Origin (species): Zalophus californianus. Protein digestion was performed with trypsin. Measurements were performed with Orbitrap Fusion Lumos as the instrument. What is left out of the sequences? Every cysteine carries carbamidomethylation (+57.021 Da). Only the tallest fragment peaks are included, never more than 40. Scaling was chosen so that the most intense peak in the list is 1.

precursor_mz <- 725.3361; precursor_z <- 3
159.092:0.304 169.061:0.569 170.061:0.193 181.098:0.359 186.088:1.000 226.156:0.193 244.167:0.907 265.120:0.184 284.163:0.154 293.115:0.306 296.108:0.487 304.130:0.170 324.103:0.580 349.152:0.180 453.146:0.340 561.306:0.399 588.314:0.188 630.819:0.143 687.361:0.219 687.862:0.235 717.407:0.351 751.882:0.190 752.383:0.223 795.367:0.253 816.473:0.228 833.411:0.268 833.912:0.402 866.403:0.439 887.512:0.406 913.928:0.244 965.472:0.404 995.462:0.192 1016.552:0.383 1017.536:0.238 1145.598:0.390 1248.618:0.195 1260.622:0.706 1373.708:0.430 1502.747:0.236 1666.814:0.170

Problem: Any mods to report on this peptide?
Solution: Modifications to report: none.

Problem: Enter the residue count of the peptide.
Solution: 18 residues in total.

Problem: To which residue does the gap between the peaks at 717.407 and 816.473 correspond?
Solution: Measured gap 99.066 versus residue mass 99.068: a match to valine (V).

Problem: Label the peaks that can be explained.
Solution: 244.167 y2 +PK; 561.306 y5 +PGY; 717.407 y6 +R; 816.473 y7 +V; 887.512 y8 +A; 1016.552 y9 +E; 1145.598 y10 +E; 1260.622 y11 +D; 630.819 y11++; 1373.708 y12 +L; 687.361 y12++; 1502.747 y13 +E; 751.882 y13++; 833.411 y14++ +Y; 186.088 b2 +GQ; 349.152 b3 +Y; 226.156 y2-H2O; 169.061 b2-NH3; 265.120 YE-CO internal; 293.115 YE internal; 296.108 YC-CO internal; 324.103 YC internal; 453.146 CYE internal; 687.862 y12++ 13C; 752.383 y13++ 13C; 833.912 y14++ 13C

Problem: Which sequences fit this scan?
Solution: GQYCYELDEEAVRPGYPK, 99%
Further peaks fit a co-eluting peptide: TTPSVVAFTADGER, 2+, precursor 725.86. Ions: 795.367 y7; 866.403 y8; 965.472 y9; 1248.618 y12